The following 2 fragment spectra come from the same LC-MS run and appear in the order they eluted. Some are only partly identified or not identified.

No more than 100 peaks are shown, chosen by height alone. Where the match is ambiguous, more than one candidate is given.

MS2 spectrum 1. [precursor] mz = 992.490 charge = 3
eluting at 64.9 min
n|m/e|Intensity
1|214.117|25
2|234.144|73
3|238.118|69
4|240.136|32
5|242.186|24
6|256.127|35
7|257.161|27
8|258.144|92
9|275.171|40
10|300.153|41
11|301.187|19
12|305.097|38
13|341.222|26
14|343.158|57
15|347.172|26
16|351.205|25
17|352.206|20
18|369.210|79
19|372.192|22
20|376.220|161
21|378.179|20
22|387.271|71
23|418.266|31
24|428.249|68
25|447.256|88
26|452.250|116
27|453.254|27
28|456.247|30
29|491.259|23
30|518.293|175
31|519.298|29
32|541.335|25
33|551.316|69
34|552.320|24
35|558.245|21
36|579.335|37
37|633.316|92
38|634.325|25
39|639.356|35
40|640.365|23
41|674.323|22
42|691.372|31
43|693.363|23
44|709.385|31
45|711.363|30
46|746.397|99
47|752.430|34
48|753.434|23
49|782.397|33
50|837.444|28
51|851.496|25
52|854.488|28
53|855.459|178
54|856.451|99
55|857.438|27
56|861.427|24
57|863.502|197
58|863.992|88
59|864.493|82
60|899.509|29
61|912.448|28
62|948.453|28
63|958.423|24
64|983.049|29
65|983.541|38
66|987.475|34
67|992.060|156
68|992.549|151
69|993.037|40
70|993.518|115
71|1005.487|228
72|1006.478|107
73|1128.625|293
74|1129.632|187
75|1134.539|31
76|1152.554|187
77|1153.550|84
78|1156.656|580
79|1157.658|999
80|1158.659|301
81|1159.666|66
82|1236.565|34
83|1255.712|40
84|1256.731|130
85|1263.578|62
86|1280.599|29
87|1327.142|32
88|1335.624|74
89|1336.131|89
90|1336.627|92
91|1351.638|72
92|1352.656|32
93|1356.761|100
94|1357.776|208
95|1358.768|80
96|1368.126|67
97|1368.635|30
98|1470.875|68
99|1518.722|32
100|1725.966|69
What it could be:
* IKGELAQYREM[Oxidation]AAFAQFGSDLDAATQK, 0.99
Share of listed intensity explained: 24%
Protein match: ATP synthase subunit alpha (atpA, N0BI75)
Fragment annotation:
ion	m/z
b2	242.186
y2-H2O	257.161
y2-NH3	258.144
y2	275.171
int GEL	300.153
int FAQ	347.172
y3	376.220
b4	428.249
y4	447.256
b8^2+	452.250
y5	518.293
y5 M+1	519.298
b5	541.335
y6	633.316
y6 M+1	634.325
y7	746.397
y8	861.427
b16^2+	912.448
y9	948.453
y10-H2O	987.475
y10	1005.487
y11-H2O	1134.539
y11	1152.554
y11 M+1	1153.550
y12-NH3	1263.578
y12	1280.599
y13	1351.638

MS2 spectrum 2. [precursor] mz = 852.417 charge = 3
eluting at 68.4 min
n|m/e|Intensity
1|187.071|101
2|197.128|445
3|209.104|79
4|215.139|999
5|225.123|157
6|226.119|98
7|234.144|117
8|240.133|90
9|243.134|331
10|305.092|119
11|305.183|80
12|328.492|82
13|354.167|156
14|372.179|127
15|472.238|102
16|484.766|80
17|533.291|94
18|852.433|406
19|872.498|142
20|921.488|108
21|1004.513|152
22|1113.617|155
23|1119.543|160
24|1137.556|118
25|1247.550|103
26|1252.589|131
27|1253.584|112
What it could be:
* EIELEDKFENMGAQM[Oxidation]LKEVASK, 0.45
* EIELEDKFENM[Oxidation]GAQMLKEVASK, 0.40
Fragment annotation for the leading candidate:
ion	m/z
a2	215.139
b2-H2O	225.123
y2	234.144
b2	243.134
y3	305.183
b3-H2O	354.167
b3	372.179
y5	533.291

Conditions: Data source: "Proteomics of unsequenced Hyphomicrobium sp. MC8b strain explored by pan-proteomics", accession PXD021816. The sample was taken from Hyphomicrobium sp. MC8b. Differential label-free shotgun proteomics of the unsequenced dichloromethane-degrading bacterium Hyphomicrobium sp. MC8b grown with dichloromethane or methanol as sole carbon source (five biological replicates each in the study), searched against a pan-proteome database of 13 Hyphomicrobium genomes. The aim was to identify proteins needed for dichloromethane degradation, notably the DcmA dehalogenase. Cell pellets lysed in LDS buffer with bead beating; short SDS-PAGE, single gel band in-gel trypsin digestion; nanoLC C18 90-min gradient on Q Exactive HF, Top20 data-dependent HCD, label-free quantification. Conditions of this sample: strain: MC8b; material: cells; medium: mineral minimal medium; time: exponential phase; genome: PRJEB40967. The digestion used trypsin. Spectrometer: Q Exactive HF.